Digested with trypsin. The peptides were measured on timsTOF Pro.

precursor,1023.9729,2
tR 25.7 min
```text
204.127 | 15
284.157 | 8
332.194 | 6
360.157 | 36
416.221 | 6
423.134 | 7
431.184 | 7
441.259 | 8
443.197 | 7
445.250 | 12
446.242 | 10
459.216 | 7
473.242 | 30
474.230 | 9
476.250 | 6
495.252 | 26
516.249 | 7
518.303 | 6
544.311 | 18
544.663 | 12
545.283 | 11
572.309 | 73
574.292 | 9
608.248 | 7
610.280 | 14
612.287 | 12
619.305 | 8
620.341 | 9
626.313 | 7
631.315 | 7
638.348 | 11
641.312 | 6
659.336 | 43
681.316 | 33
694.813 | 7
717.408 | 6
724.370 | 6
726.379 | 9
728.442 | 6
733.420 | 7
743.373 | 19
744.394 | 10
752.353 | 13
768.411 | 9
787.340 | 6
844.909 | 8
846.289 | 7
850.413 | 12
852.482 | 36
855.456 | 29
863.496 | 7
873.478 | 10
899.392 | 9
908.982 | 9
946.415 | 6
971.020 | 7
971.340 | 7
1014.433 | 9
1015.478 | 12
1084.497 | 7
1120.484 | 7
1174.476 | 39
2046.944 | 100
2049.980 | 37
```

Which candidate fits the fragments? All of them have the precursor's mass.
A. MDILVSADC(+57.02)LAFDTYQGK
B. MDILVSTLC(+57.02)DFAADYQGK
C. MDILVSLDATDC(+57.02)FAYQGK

(B)
Matched ions (b and y): 7 for A, 13 for B and 7 for C.

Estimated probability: 99%
Marked peaks:
m/z 2046.944: prec
m/z 572.309: b5
m/z 659.336: b6
m/z 1174.476: y10
m/z 360.157: b3
m/z 681.316: y6
m/z 473.242: b4
m/z 855.456: b8-18
m/z 495.252: y4
m/z 544.311: a5
m/z 610.280: y5
m/z 752.353: y7
m/z 873.478: b8
m/z 1014.433: y9
m/z 423.134: int C(+57.02)DF
m/z 694.813: y12^2+
m/z 332.194: y3